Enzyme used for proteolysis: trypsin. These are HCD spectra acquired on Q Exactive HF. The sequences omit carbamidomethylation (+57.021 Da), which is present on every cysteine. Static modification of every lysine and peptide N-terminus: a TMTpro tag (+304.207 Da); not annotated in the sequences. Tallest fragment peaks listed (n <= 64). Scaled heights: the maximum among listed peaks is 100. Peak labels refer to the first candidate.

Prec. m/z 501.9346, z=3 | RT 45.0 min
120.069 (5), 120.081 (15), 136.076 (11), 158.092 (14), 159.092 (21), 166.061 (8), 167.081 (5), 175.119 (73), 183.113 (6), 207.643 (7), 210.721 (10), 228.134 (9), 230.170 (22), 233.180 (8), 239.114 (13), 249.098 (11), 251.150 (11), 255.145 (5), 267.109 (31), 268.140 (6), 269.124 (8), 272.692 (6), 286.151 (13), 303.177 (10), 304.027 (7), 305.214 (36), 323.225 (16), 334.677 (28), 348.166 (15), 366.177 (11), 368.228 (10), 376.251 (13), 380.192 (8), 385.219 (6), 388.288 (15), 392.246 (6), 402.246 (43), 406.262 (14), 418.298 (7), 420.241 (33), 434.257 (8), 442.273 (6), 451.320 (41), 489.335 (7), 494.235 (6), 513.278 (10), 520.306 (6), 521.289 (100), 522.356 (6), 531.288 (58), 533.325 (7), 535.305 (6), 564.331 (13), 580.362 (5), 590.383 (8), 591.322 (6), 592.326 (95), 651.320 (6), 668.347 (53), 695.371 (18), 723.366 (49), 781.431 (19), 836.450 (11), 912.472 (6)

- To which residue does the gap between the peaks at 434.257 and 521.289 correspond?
  The residue mass of serine (S) is 87.032, which matches the gap of 87.032.

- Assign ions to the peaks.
  y1 +R (175.119); y6 (668.347); y6++ (334.677); y7 +L (781.431); y8 +M (912.472); b1 +E (434.257); b2 +S (521.289); b3 +A (592.326); b4 +M (723.366); b5 +L (836.450); y1-NH3 (158.092); y3-H2O (385.219); y6-NH3 (651.320); a1 (406.262); a3 (564.331); a4 (695.371); int HL (251.150); int HLD (366.177); whole tag (305.214)

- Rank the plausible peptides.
  ESAMLGAHLDR 99%

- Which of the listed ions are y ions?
  y1, y6, y7 and y8.

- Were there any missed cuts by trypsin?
  None present.

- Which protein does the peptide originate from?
  Transmembrane protein 74 (Tmem74, A0A8I5ZWY5), residues 220 to 230.

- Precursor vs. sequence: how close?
  The mass error is -1.1 ppm, as the calculated m/z is 501.9351.